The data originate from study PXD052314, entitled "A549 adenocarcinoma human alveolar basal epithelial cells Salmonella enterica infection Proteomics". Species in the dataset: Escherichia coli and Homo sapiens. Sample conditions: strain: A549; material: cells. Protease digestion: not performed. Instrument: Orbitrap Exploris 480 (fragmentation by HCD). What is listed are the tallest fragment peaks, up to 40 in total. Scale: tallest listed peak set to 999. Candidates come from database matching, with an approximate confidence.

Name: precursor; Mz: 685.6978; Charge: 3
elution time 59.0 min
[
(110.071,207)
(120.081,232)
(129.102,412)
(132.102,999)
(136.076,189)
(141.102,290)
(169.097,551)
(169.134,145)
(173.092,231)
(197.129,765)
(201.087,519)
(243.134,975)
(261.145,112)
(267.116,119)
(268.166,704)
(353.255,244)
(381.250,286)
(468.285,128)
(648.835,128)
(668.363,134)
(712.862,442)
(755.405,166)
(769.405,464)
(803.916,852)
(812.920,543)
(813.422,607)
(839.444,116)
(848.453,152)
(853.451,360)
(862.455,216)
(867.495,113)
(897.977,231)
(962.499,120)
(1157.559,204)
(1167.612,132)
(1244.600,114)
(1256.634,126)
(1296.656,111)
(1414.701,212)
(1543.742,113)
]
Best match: APVISAEKAYHEQLSVAEI
Match probability: 99%
Molecular formula: C92H147N23O30
Monoisotopic mass: 2054.0684 Da
Error: +1.5 ppm
Matched intensity: 85%
Bond coverage: 14 of 18
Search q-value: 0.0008
Stretches of unproven order: A1-P2, A6-E7, K8-A9, Y10-H11
Fragment ions:
ion	m/z
imm H	110.071
y1	132.102
imm Y	136.076
a2	141.102
b2	169.097
internal PV-CO	169.134
internal AE-CO	173.092
internal PV	197.129
internal AE	201.087
y2-H2O	243.134
y2	261.145
b3	268.166
a4	353.255
b4	381.250
b5	468.285
b12^2	648.835
b7	668.363
b13^2	712.862
b14^2	769.405
b15-H2O^2	803.916
b15^2	812.920
b15^2+i	813.422
b16-H2O^2	853.451
b16^2	862.455
b9	867.495
b17^2	897.977
b18^2	962.499
b11	1167.612
b12	1296.656